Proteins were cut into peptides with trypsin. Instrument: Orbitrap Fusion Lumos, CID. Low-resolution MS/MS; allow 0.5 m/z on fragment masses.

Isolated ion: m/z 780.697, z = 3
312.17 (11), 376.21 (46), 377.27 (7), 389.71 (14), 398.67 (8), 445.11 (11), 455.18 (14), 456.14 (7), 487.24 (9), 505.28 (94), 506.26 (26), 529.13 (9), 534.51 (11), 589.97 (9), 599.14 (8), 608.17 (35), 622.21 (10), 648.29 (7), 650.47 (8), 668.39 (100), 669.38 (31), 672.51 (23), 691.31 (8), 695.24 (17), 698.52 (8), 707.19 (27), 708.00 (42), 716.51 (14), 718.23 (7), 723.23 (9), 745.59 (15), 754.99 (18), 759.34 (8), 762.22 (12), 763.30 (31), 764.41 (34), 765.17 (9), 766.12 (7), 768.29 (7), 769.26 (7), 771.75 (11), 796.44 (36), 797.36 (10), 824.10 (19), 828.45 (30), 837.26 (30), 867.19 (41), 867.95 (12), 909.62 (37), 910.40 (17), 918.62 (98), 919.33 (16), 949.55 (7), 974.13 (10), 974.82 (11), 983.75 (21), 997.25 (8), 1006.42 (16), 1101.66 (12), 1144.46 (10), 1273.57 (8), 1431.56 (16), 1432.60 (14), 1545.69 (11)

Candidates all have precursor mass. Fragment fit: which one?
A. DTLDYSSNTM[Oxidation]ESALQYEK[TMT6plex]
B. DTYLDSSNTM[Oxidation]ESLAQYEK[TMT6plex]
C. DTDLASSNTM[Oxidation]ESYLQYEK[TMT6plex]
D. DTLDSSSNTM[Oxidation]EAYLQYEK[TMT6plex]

It's A: DTLDYSSNTM[Oxidation]ESALQYEK[TMT6plex].

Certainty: confident, 99%
Fragment annotation: b3-H2O at 312.17, y1 at 376.21, y1 isotope at 377.27, y4++ at 398.67, b4 at 445.11, y5++ at 455.18, y2-H2O at 487.24, y2 at 505.28, y2 isotope at 506.26, y7++ at 534.51, b5 at 608.17, y3 at 668.39, y3 isotope at 669.38, y9++ at 672.51, b6 at 695.24, b13-H2O++ at 707.19, b13++ at 716.51, y10++ at 723.23, y4 at 796.44, y4 isotope at 797.36, b15++ at 837.26, y13++ at 867.19, y5 at 909.62, b16++ at 918.62, b17-H2O++ at 974.13, y15++ at 1006.42, b10 at 1144.46, b11 at 1273.57, b13 at 1431.56, b13 isotope at 1432.60